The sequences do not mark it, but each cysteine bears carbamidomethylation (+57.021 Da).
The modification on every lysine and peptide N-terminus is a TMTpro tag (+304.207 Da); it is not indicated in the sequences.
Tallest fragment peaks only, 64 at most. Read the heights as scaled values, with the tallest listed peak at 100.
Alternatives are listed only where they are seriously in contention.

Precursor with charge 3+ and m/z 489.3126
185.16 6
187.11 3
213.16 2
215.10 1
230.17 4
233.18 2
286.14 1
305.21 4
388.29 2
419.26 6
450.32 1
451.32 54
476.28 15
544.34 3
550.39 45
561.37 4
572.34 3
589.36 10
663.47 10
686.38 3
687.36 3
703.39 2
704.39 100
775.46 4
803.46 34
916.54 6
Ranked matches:
1. NGLDVLVK [confident, 99%]
Precursor mass error: -0.1 ppm; From protein: Mitochondrial 2-oxoglutarate/malate carrier protein (SLC25A11, A0A9F2RBH9); Protein positions: 77-84
Fragment annotation: 185.16 = int. VL-CO, 187.11 = int. DV-CO, 213.16 = int. VL, 215.10 = int. DV, 286.14 = int. GLD, 305.21 = cleaved tag, 419.26 = b1, 451.32 = y1, 476.28 = b2, 550.39 = y2, 561.37 = a3, 572.34 = b3-NH3, 589.36 = b3, 663.47 = y3, 686.38 = b4-H2O, 687.36 = b4-NH3, 704.39 = b4, 775.46 = a5, 803.46 = b5, 916.54 = b6

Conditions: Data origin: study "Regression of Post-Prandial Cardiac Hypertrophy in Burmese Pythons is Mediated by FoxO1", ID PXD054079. Source species: Python bivittatus. Recorded for this sample: material: heart ventricle tissue; mixed: pooled feeding timepoints (TMT multiplex). Digestion: trypsin. Note that the instrument was Q Exactive HF-X. Processing: isotope clusters collapsed and converted to charge 1; other peaks left as measured.